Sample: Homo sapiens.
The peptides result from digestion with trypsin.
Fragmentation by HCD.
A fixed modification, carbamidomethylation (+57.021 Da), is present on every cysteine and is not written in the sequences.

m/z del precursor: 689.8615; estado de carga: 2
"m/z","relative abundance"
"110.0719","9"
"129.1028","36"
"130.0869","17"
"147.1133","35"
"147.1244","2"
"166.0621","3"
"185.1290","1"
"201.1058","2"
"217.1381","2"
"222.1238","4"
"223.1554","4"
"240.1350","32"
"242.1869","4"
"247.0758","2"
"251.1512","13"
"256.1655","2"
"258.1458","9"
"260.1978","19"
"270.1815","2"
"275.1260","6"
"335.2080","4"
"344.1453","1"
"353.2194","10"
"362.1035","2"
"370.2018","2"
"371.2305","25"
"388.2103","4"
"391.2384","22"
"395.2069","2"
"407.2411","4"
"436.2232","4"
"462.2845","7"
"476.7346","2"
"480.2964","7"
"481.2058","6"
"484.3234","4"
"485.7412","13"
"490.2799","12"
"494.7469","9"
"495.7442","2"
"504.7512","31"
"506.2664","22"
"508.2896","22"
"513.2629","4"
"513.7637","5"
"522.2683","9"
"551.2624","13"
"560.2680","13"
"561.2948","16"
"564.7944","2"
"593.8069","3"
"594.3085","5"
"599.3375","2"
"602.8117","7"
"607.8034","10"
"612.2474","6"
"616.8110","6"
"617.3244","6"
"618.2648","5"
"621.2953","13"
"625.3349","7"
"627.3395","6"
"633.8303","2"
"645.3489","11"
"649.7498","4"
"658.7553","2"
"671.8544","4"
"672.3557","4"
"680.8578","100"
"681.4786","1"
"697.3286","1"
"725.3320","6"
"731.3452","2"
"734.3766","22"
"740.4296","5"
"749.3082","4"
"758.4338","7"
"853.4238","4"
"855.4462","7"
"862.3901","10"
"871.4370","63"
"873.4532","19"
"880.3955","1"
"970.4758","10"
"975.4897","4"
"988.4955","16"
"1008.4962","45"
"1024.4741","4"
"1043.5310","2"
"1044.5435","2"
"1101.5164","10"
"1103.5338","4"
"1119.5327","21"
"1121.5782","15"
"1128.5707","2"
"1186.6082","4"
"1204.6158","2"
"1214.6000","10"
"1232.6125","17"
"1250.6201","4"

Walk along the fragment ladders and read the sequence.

The precursor ion (m/z 689.8615, charge 2+) has a neutral mass of 1377.708 Da.

y ladder from the C-terminus, baseline water + proton = 19.018:
y1 147.1133: +128.0955 = K
y2 260.1978: +113.0845 = L/I
y3 391.2384: +131.0406 = M
y4 506.2664: +115.0280 = D
y5 621.2953: +115.0289 = D
y6 734.3766: +113.0813 = L/I
y7 871.4370: +137.0604 = H
y8 1008.4962: +137.0592 = H
y9 1121.5782: +113.0820 = L/I
Beyond the last y ion, up to the whole peptide (MH+): 257.14 = tentatively E + K, or R + T, order unknown

Take a proton (1.007) as the start and read the b series from the N-terminus:
b2 258.1458: +257.1385 = tentatively E + K, or R + T, order unknown
b3 371.2305: +113.0847 = L/I
b4 508.2896: +137.0591 = H
b5 645.3489: +137.0593 = H
b6 758.4338: +113.0849 = L/I
b7 873.4532: +115.0194 = D
b8 988.4955: +115.0423 = D
b9 1119.5327: +131.0372 = M
b10 1232.6125: +113.0798 = L/I
From the final b ion to the whole peptide (MH+ minus water): 128.09 = K

Putting the steps together: <gap 257.1385>LHHLDDMLK. This is not a full sequence. Each L may be isoleucine.

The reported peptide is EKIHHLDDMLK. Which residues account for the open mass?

257.1385 = EK (calculated 257.138)
Whole peptide: calculated 1377.707 Da, measured 1377.708.

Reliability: 99%
Fragment assignments: 110.0719 (imm(H)), 129.1028 (y1-H2O), 130.0869 (y1-NH3), 147.1133 (y1), 223.1554 (internal IH-CO), 240.1350 (b2-H2O), 242.1869 (y2-H2O), 247.0758 (internal DM), 251.1512 (internal IH), 258.1458 (b2), 260.1978 (y2), 275.1260 (internal HH), 344.1453 (internal LDD), 353.2194 (b3-H2O), 362.1035 (internal DDM), 371.2305 (b3), 388.2103 (internal IHH), 391.2384 (y3), 436.2232 (y7++), 480.2964 (a4), 481.2058 (internal HLDD), 485.7412 (b8-H2O++), 490.2799 (b4-H2O), 494.7469 (b8++), 495.7442 (y8-H2O++), 504.7512 (y8++), 506.2664 (y4), 508.2896 (b4), 551.2624 (b9-H2O++), 560.2680 (b9++), 561.2948 (y9++), 607.8034 (b10-H2O++), 616.8110 (b10++), 621.2953 (y5), 627.3395 (b5-H2O), 645.3489 (b5), 680.8578 (p-H2O++), 734.3766 (y6), 740.4296 (b6-H2O), 758.4338 (b6), 853.4238 (y7-H2O), 855.4462 (b7-H2O), 871.4370 (y7), 873.4532 (b7), 970.4758 (b8-H2O), 988.4955 (b8), 1008.4962 (y8), 1101.5164 (b9-H2O), 1119.5327 (b9), 1121.5782 (y9), 1204.6158 (a10), 1214.6000 (b10-H2O), 1232.6125 (b10)